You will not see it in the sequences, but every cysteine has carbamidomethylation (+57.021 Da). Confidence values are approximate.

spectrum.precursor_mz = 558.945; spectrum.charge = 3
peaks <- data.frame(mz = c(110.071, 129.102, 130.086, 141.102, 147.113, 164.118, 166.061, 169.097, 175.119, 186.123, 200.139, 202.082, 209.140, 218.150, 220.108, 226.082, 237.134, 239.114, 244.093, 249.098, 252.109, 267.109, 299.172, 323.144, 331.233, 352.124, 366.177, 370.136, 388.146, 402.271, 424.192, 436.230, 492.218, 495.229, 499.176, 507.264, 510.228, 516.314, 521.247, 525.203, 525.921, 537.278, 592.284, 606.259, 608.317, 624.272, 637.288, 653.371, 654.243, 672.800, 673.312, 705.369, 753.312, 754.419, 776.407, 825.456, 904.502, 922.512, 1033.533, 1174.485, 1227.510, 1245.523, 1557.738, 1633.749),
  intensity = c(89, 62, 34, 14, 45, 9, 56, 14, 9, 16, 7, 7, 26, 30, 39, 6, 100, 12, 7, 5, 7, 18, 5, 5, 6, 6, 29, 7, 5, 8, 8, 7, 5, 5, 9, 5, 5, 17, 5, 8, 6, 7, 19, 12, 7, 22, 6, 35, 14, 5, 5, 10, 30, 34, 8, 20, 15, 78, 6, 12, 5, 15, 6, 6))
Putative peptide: VHEGSNEPATHNALAK
Posterior probability: 99%
Modified residues: none | Chemical formula: C70H111N23O25 | Cleavages seen: 14 of 15 | Neutral mass: 1673.813 Da
Assigned peaks: 147.113 [y1], 218.150 [y2], 331.233 [y3], 402.271 [y4], 516.314 [y5], 653.371 [y6], 754.419 [y7], 825.456 [y8], 922.512 [y9], 525.921 [y15³⁺], 237.134 [b2], 366.177 [b3], 510.228 [b5], 624.272 [b6], 753.312 [b7], 672.800 [b13²⁺], 129.102 [y1-H2O], 130.086 [y1-NH3], 200.139 [y2-H2O], 904.502 [y9-H2O], 1033.533 [y10-H2O], 1557.738 [y15-H2O], 492.218 [b5-H2O], 606.259 [b6-H2O], 209.140 [a2], 141.102 [internal-PA-CO], 169.097 [internal-PA], 202.082 [internal-SN], 226.082 [internal-NE-H2O], 239.114 [internal-TH], 244.093 [internal-NE], 249.098 [internal-HE-H2O], 252.109 [internal-HN], 267.109 [internal-HE], 299.172 [internal-NAL], 323.144 [internal-HNA], 388.146 [internal-EGSN], 424.192 [internal-ATHN], 436.230 [internal-HNAL], 521.247 [internal-PATHN], 592.284 [internal-PATHNA], 110.071 [imm H]

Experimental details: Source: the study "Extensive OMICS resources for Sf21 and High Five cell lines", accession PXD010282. Species in the dataset: Spodoptera frugiperda and Trichoplusia ni. Conditions of this sample: strain: Sf21; material: cells; extract: tryptic peptides, high pH reversed-phase prefractionated; method: MaxQuant Andromeda peak list, HCD FTMS. Proteins were digested with trypsin. Where isotope peaks gave a fragment's charge, it was converted to its singly charged m/z.